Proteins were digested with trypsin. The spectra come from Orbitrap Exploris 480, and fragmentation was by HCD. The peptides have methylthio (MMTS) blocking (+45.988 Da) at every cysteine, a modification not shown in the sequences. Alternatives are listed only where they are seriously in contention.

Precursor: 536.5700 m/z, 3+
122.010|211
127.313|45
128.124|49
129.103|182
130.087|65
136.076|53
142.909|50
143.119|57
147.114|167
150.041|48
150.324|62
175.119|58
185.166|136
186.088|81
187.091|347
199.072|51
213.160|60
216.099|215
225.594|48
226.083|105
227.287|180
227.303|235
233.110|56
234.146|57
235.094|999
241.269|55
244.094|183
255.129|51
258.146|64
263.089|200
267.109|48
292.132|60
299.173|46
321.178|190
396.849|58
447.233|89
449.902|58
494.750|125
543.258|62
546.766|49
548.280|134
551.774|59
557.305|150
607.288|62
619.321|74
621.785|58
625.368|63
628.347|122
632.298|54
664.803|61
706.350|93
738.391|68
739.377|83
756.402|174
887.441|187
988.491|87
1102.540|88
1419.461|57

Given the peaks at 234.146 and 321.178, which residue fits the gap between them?
The peaks are 87.032 apart, matching serine (S) with residue mass 87.032.

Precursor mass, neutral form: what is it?
The value is 1606.688 Da, the product of (m/z − 1.00728) and 3.

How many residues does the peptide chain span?
Peptide length = 14 residues.

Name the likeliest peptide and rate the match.
CLNENTMQAHVSSK
Match probability: 0.99

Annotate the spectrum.
147.114: y1+ | 234.146: y2+ | 321.178: y3+ | 557.305: y5+ | 628.347: y6+ | 756.402: y7+ | 887.441: y8+ | 988.491: y9+ | 494.750: y9++ | 1102.540: y10+ | 551.774: y10++ | 263.089: b2+ | 129.103: y1-H2O+ | 130.087: y1-NH3+ | 738.391: y7-H2O+ | 739.377: y7-NH3+ | 543.258: y10-NH3++ | 607.288: y11-H2O++ | 664.803: y12-NH3++ | 122.010: a1+ | 235.094: a2+ | 216.099: int. NT | 226.083: int. NE-H2O | 244.094: int. NE

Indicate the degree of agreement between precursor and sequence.
The calculated value is m/z 536.5707, and the resulting error is -1.2 ppm.

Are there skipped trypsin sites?
No.

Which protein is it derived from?
Stress response protein (At1g60640, A0A5S9WQY2), residues 125 to 138 (not unique: other genes encoding it, 4).

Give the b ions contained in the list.
b2.